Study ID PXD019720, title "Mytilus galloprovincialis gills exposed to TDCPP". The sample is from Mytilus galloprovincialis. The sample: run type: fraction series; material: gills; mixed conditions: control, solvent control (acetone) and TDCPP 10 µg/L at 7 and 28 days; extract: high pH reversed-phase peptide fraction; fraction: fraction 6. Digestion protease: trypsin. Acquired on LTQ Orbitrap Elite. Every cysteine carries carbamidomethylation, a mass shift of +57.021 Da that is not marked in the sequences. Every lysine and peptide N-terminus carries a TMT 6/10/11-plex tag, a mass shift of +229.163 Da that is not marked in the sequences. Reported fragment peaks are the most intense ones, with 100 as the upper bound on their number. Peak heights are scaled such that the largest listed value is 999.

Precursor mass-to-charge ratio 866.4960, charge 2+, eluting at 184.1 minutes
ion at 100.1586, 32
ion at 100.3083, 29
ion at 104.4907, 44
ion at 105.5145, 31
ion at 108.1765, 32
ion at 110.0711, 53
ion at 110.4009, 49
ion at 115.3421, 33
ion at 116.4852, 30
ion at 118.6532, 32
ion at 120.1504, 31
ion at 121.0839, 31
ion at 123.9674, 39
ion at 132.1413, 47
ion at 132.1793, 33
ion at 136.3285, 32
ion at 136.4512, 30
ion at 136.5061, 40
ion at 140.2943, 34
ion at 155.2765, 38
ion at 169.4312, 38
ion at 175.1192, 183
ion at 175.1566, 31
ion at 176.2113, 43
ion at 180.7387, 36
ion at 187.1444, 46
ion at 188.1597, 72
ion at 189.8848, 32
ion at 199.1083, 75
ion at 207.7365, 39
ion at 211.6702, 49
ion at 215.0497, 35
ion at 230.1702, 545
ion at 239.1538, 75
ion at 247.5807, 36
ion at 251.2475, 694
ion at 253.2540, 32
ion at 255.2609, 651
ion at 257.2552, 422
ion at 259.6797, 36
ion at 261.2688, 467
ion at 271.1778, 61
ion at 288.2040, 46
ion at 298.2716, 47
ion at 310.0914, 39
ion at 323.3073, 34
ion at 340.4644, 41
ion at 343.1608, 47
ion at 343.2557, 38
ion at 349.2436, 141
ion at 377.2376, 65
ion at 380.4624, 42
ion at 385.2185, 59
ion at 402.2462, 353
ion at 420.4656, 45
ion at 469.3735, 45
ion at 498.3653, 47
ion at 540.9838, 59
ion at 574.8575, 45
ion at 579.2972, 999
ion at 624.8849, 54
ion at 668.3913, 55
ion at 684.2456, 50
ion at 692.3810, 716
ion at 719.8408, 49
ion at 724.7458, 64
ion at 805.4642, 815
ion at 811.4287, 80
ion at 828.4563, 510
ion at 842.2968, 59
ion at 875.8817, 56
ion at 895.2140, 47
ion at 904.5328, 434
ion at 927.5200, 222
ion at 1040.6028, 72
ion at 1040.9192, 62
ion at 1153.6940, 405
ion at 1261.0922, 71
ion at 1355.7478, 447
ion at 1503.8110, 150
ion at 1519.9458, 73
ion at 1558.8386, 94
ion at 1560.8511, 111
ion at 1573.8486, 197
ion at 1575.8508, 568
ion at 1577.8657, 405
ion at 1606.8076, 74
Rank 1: FSDIIVPTIDNIR (prob. 99%)
Modifications: only the fixed ones | Elemental formula: C76[13C]4H131N18[15N]O23 | Monoisotopic mass: 1730.9770 Da | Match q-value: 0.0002 | Residues the ladder does not order: S2-D3, P7-D10
Peak labels: 579.2972 b3 | 805.4642 b5 | 692.3810 b4 | 230.1702 whole tag | 828.4563 y7 | 1355.7478 y12 | 904.5328 b6 | 1153.6940 y10 | 402.2462 y3 | 927.5200 y8 | 175.1192 y1 | 349.2436 a1 | 811.4287 y7-NH3 | 199.1083 int. PT | 1040.6028 y9 | 377.2376 b1 | 271.1778 y2-NH3 | 385.2185 y3-NH3 | 343.1608 int. IDN | 288.2040 y2